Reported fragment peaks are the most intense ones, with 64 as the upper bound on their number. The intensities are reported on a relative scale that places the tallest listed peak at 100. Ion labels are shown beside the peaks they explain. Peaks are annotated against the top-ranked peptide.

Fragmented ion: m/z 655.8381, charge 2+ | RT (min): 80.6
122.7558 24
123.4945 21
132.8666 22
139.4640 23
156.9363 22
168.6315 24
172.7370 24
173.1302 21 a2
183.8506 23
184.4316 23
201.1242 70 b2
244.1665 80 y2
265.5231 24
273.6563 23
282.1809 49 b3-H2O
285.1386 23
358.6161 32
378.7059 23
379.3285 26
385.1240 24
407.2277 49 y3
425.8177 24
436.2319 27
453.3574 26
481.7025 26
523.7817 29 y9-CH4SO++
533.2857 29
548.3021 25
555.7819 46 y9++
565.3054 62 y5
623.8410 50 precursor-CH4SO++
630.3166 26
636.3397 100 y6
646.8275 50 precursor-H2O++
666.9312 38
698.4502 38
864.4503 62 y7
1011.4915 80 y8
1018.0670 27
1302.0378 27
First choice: LSVM(+15.99)K(+100.02)AGTYPK - 0.90
Modifications: oxidation on M4 and succinylation on K5; Chemical formula: C58H95N13O19S; Calculated monoisotopic mass: 1309.6588 Da; Error: +2.2 ppm; Intensity explained: 52%; Taxon: Saccharomyces cerevisiae; Precursor neutral mass: 1309.662 Da; Termini: one end was not made by the enzyme

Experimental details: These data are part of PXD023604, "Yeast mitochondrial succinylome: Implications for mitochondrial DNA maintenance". Species sampled: Saccharomyces cerevisiae. Recorded for this sample: material: mitochondria (mitoplasts); genotype: wild type; extract: anti-succinyllysine enrichment. The proteins were cleaved with trypsin. Acquisition: HCD on LTQ Orbitrap Elite.